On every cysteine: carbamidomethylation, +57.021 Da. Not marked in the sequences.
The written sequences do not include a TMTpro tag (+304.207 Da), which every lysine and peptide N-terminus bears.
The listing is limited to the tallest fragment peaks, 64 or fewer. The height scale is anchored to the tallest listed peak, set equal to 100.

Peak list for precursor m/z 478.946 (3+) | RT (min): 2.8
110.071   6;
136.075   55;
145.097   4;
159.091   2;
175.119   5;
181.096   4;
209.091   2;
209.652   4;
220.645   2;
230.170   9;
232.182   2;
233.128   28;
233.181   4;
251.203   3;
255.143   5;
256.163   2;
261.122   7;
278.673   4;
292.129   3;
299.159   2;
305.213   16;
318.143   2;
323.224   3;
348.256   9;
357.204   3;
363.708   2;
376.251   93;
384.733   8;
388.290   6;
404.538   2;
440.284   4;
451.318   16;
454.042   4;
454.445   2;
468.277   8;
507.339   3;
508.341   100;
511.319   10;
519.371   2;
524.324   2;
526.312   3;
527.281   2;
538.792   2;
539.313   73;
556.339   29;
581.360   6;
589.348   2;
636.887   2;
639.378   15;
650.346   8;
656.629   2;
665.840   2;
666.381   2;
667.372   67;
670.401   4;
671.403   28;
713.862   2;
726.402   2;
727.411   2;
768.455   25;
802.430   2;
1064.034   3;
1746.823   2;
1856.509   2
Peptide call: AYQPYGK
Probability: 99%
Close rivals: none
Mods: only the fixed ones; Monoisotopic mass: 1433.8164 Da; Explained intensity: 77%; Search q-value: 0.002; Neutral mass: 1433.816 Da
Fragment annotation:
ion	m/z
y2	508.341
b1	376.251
b2	539.313
b3	667.372
imm. Y	136.075
y3	671.403
int PY-CO	233.128
y4	768.455
y1	451.318
whole tag	305.213
a3	639.378
a2	511.319
a1	348.256
b3-NH3	650.346
y4++	384.733
int PY	261.122
int YQ	292.129
int PYG	318.143

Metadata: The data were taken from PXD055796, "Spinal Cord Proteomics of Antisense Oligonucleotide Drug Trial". Species: Homo sapiens. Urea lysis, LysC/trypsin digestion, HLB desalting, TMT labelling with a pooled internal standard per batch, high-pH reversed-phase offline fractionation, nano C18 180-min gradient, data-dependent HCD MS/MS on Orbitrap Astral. Sample details: run type: fraction series; material: spinal cord tissue; extract: high-pH reversed-phase peptide fraction; fraction: 05. Proteins were cut into peptides with trypsin. The mass spectrometer used was Orbitrap Astral, with HCD as the fragmentation method.